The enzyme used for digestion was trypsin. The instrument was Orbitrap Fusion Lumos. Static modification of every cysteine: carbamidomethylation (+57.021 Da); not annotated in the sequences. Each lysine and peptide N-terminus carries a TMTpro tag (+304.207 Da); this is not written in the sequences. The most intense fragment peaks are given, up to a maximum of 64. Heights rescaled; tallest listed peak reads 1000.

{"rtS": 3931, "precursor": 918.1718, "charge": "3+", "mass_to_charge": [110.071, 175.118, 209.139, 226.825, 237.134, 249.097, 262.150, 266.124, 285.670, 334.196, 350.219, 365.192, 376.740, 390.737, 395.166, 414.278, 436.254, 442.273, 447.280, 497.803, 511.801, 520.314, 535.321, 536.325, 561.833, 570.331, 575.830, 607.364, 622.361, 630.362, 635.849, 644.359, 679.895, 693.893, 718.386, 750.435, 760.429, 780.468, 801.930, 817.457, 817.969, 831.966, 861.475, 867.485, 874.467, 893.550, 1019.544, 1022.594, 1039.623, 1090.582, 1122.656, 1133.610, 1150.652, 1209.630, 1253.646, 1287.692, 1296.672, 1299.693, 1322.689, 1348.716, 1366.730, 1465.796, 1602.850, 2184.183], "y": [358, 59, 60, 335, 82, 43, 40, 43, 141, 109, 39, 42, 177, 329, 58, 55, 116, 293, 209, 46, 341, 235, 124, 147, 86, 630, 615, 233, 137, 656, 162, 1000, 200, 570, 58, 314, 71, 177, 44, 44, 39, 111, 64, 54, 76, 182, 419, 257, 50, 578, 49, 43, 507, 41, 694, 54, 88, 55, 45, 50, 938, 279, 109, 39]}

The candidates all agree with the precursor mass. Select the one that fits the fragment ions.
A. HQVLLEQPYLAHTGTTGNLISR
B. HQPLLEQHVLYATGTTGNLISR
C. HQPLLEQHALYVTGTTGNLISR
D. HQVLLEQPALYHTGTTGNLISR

Answer: B, HQPLLEQHVLYATGTTGNLISR.

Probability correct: 99%
Fragment annotation: 110.071 immonium H; 175.118 y1+; 209.139 internal HV-CO; 237.134 internal HV; 262.150 y2+; 266.124 internal QH; 285.670 b2++; 334.196 b3++; 350.219 internal HVL; 365.192 internal QHV; 390.737 b4++; 395.166 internal EQH; 414.278 a1+; 442.273 b1+; 447.280 b5++; 511.801 b6++; 570.331 b2+; 575.830 b7++; 635.849 b8-NH3++; 644.359 b8++; 693.893 b9++; 718.386 internal PLLEQH; 750.435 b10++; 760.429 y7+; 780.468 b4+; 801.930 y15++; 831.966 b11++; 861.475 y8+; 867.485 b12++; 893.550 b5+; 1019.544 y10+; 1022.594 b6+; 1090.582 y11+; 1122.656 a7+; 1150.652 b7+; 1253.646 y12+; 1348.716 y13-H2O+; 1366.730 y13+; 1465.796 y14+; 1602.850 y15+